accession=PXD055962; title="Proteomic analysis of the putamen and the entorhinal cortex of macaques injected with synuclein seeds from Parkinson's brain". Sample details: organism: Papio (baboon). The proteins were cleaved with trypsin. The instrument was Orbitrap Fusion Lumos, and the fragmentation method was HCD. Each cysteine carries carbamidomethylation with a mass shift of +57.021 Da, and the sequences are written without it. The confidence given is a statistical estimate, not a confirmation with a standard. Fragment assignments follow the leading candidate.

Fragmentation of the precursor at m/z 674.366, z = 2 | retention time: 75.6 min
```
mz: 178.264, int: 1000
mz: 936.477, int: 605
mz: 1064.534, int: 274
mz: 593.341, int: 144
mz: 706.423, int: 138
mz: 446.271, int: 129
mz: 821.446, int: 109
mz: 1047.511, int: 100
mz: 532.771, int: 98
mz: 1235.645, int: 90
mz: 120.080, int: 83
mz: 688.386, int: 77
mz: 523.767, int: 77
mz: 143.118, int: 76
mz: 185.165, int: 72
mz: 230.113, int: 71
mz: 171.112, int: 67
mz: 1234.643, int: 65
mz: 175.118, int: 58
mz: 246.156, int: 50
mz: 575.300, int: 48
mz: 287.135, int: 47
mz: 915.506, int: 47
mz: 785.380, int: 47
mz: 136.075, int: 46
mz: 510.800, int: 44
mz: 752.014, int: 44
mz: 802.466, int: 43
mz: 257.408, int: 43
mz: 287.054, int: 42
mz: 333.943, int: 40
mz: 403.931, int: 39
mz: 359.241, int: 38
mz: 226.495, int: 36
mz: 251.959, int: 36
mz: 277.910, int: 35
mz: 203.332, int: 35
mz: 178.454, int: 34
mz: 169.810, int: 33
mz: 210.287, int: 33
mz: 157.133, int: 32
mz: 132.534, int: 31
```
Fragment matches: y1 +R at 175.118, y2 +A at 246.156, y3 +L at 359.241, y4 +S at 446.271, y5 +F at 593.341, y6 +L at 706.423, y7 +D at 821.446, y8 +N(+0.98) at 936.477, y9 +Q at 1064.534, y9++ at 532.771, y11 +GL at 1234.643, b2 +LG at 171.112, y9-NH3 at 1047.511, y9-H2O++ at 523.767, a2 at 143.118, immonium F at 120.080, y11 isotope at 1235.645
Proposed sequence: LGLQN(+0.98)DLFSLAR - firm, 99%
Mods: deamidation on N5
Molecular formula: C60H98N16O19
Calculated monoisotopic mass: 1346.7194 Da
Explained intensity: 52%
Bond coverage: 11 of 11
Observed mass: 1346.717 Da